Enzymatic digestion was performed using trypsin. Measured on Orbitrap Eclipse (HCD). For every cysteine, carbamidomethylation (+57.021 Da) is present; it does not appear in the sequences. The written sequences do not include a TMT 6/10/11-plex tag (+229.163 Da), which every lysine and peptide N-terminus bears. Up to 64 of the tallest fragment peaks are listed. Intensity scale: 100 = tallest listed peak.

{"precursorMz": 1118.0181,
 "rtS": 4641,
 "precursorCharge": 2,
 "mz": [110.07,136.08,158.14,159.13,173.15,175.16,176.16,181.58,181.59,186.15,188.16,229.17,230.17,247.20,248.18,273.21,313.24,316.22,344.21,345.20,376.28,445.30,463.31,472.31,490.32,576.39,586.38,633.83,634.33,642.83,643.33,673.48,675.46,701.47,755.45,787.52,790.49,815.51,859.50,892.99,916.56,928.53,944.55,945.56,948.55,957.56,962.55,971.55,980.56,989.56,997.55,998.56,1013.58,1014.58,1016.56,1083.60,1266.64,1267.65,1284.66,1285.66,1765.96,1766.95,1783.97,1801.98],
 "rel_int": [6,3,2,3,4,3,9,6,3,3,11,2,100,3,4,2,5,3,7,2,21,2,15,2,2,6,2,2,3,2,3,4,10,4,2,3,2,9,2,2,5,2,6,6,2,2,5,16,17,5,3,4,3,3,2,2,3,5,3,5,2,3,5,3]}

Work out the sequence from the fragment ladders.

For precursor m/z 1118.0181 and charge 2+: neutral mass 2234.022 Da.

Series: y; read from: C-terminus; start: water plus a proton (19.018):
y1 376.28: +357.26 = K(+229.16)
y2 463.31: +87.03 = S
y3 576.39: +113.08 = L/I
y4 675.46: +99.07 = V
y5 790.49: +115.03 = D
The whole peptide (MH+) lies 1444.54 above the last y ion, matching a gap, left open

For the b series, read from the N-terminus and start from a proton (1.007):
b1 344.21: +343.20 = N with the terminal +229.16
b2 701.47: +357.26 = K(+229.16)
b3 815.51: +114.04 = N
b4 944.55: +129.04 = E

b 944.55 plus y 790.49 differs from the neutral mass plus two protons by 501.00 = a gap, left open

That gives NKNE<gap 501.00>DVLSK; these steps do not settle the rest. Mass does not tell L from I, so L stands for either.

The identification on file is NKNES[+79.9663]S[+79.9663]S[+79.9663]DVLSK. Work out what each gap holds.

S[+79.9663]S[+79.9663]S[+79.9663] weighs 500.995, for the gap of 501.00.
Whole peptide: calculated 2234.024 Da, measured 2234.022.

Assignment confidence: 0.99
Marked peaks: cleaved tag 230.17 | a1 316.22 | b1 344.21 | y1 376.28 | y2-18 445.30 | y2 463.31 | y3 576.39 | a2 673.48 | y4 675.46 | b2 701.47 | a3 787.52 | y5 790.49 | b3 815.51 | y6-98 859.50 | a4 916.56 | b4 944.55 | b4 M+1 945.56 | b5-98 1013.58 | b5-98 M+1 1014.58